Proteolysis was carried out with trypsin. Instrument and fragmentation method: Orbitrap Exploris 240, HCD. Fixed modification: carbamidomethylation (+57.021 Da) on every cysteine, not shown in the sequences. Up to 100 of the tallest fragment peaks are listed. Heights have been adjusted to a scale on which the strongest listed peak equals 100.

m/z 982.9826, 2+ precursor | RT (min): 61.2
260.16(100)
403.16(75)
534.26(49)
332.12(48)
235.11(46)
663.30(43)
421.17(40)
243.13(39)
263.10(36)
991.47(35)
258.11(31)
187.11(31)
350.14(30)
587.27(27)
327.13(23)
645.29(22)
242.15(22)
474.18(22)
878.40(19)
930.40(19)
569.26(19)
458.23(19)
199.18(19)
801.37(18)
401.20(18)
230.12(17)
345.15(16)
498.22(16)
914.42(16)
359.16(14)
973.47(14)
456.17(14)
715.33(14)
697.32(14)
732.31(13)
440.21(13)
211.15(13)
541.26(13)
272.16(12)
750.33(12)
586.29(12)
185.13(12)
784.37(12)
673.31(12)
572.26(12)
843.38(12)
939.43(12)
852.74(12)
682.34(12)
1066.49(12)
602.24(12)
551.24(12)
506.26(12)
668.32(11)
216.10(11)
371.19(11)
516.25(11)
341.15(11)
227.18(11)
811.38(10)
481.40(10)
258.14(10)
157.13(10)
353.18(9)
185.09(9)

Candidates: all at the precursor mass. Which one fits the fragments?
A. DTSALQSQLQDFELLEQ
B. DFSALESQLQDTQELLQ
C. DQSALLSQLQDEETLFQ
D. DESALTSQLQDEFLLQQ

B fits best. b and y ion matches: 0 for A, 9 for B, 0 for C and 0 for D.

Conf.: 0.99
Annotated peaks:
157.13  int AL-CO
185.13  int AL
199.18  int LL-CO
216.10  int SQ
227.18  int LL
230.12  int TQ
235.11  a2
242.15  y2-H2O
243.13  y2-NH3
258.11  int QE
260.16  y2
263.10  b2
272.16  int SAL
332.12  b3-H2O
341.15  int TQE-H2O
350.14  b3
353.18  int QEL-H2O
359.16  int TQE
371.19  int QEL
401.20  int SALE
403.16  b4-H2O
421.17  b4
458.23  int LESQ
474.18  int DTQE
506.26  a5
516.25  b5-H2O
534.26  b5
645.29  b6-H2O
663.30  b6
732.31  b7-H2O
750.33  b7
878.40  b8
973.47  b9-H2O
991.47  b9